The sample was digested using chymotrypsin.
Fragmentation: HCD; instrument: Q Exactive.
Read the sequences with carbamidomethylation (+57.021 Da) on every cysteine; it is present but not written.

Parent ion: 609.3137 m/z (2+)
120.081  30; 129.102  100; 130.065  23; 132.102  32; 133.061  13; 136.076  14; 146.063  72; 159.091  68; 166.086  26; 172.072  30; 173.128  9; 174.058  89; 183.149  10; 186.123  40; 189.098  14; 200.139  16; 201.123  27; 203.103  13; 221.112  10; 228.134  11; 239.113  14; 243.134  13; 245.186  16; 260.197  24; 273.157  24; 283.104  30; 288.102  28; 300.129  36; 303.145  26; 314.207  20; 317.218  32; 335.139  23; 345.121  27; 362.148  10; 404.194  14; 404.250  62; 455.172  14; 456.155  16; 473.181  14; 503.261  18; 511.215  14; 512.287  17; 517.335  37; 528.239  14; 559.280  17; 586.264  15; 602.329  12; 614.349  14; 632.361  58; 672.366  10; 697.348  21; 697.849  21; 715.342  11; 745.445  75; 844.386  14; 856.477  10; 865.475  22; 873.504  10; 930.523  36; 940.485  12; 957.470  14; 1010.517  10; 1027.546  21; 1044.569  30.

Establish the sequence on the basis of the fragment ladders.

Since the precursor at m/z 609.3137 has charge 2+, its neutral mass is 1216.613 Da.

y series, read from the C-terminus, beginning at water plus a proton (19.018):
y1 132.102: +113.084 = L/I
y2 260.197: +128.095 = K
y3 317.218: +57.021 = G
y4 404.250: +87.032 = S
y5 517.335: +113.085 = L/I
y6 632.361: +115.026 = D
y7 745.445: +113.084 = L/I
y8 873.504: +128.059 = Q
y9 930.523: +57.019 = G
y10 1044.569: +114.046 = N
Going from the last y ion to the whole peptide (MH+): 173.05 = M with the terminal +42.01

With a proton (1.007) as the starting point, the b ladder from the N-terminus reads:
b1 174.058: +173.051 = M with the terminal +42.01
b2 288.102: +114.044 = N
b3 345.121: +57.019 = G
b4 473.181: +128.060 = Q
b5 586.264: +113.083 = L/I

The assignment is [Acetyl]-MNGQLDLSGKL, and calculation gives its mass as 1216.612 Da. The mass differences alone cannot distinguish L from I.

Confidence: 0.99
What each peak is: {"132.102": "y1", "146.063": "a1", "172.072": "internal NG", "173.128": "internal LS-CO", "174.058": "b1", "186.123": "internal GK", "201.123": "internal LS", "260.197": "y2", "273.157": "internal SGK", "288.102": "b2", "300.129": "internal NGQ", "317.218": "y3", "345.121": "b3", "404.250": "y4", "455.172": "b4-H2O", "456.155": "b4-NH3", "473.181": "b4", "517.335": "y5", "586.264": "b5", "614.349": "y6-H2O", "632.361": "y6", "745.445": "y7", "856.477": "y8-NH3", "873.504": "y8", "930.523": "y9", "1027.546": "y10-NH3", "1044.569": "y10"}